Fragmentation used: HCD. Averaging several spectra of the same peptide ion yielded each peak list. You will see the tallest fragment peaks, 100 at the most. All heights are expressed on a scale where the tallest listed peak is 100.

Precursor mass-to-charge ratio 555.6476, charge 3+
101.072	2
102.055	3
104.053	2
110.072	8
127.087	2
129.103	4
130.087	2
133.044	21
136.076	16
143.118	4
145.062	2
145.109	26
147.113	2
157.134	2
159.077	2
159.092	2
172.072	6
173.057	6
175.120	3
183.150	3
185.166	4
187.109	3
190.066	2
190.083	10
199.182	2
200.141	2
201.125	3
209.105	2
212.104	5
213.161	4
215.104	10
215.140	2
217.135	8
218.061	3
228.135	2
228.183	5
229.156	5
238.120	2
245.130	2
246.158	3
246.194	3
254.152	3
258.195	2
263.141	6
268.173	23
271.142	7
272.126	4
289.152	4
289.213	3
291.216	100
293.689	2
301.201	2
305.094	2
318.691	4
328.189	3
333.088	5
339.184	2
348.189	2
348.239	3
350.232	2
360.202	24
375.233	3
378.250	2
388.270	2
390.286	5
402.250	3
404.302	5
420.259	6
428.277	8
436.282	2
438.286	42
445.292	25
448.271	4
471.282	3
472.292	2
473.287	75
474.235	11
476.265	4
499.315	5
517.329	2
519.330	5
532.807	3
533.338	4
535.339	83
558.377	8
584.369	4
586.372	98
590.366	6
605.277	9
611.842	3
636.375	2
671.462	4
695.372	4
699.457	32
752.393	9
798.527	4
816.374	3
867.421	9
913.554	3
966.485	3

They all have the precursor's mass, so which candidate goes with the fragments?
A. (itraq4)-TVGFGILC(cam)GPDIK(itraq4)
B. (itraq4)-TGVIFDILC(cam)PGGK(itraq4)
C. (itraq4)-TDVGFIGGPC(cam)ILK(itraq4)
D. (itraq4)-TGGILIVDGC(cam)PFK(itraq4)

(itraq4)-TGGILIVDGC(cam)PFK(itraq4), option D. Matched b and y ions: 5 for A, 4 for B, 3 for C and 16 for D.

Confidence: 0.99
Peaks accounted for:
- 291.216: y1
- 586.372: b5
- 535.339: y3
- 473.287: b4
- 438.286: y2
- 699.457: b6
- 145.109: tag ion
- 445.292: a4
- 360.202: b3
- 268.173: y3^2
- 133.044: immonium C(cam)
- 215.104: int VD
- 752.393: y5
- 867.421: y6
- 217.135: int PF-28
- 558.377: a5
- 173.057: int DG
- 333.088: int DGC(cam)
- 185.166: int IV-28
- 695.372: y4
- 671.462: a6
- 272.126: int VDG
- 798.527: b7
- 213.161: int IV
- 246.158: b1
- 187.109: int VD-28
- 966.485: y7
- 218.061: int GC(cam)
- 328.189: int IVD
- 913.554: b8
- 348.189: y4^2
- 145.062: int DG-28
- 245.130: int PF
- 517.329: y3-18
- 228.135: int GGI
- 190.066: int GC(cam)-28